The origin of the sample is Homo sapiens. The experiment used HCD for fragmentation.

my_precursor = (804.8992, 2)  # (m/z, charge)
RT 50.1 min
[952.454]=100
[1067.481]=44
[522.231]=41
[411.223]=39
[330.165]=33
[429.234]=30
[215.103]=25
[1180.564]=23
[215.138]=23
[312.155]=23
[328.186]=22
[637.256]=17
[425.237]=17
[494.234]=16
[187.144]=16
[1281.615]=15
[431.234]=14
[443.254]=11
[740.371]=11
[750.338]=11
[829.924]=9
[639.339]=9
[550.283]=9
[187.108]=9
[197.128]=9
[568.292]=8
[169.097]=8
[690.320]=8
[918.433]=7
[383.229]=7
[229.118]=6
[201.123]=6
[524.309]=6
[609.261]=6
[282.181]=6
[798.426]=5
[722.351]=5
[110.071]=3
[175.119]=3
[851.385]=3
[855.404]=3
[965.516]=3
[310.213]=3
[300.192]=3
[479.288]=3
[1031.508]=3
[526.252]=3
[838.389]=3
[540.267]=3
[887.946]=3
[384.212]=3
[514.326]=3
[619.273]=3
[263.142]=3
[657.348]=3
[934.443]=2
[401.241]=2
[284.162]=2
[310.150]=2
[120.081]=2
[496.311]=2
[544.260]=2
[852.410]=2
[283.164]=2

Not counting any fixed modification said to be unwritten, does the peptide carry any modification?
Nope.

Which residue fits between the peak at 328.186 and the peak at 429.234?
Observed difference: 101.048. Matching residue: threonine (T). Residue mass: 101.048.

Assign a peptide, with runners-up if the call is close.
VDLTLDPDTAHPALM 0.99

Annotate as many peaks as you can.
  110.071 H immonium
  169.097 internal PA
  187.108 a2+
  187.144 internal LT-CO
  197.128 internal LT-H2O
  201.123 internal DL-CO
  215.103 b2+
  215.138 internal LT
  229.118 internal DL
  263.142 y2+
  282.181 internal PAL
  300.192 a3+
  310.150 internal TAH
  312.155 internal DLT-H2O
  328.186 b3+
  330.165 internal DLT
  401.241 a4+
  411.223 b4-H2O+
  429.234 b4+
  431.234 y4+
  443.254 internal DLTL
  522.231 internal PDTAH
  524.309 b5-H2O+
  568.292 y5+
  657.348 b6+
  740.371 y7+
  855.404 y8+
  934.443 y9-H2O+
  952.454 y9+
  1067.481 y10+
  1180.564 y11+
  1281.615 y12+

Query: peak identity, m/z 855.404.
That's y8+ at m/z 855.404, in other words the last 8 residues (DTAHPALM), charge 1+.

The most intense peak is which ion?
Peak m/z 952.454 -> y9+: the last 9 residues (PDTAHPALM), charge 1+.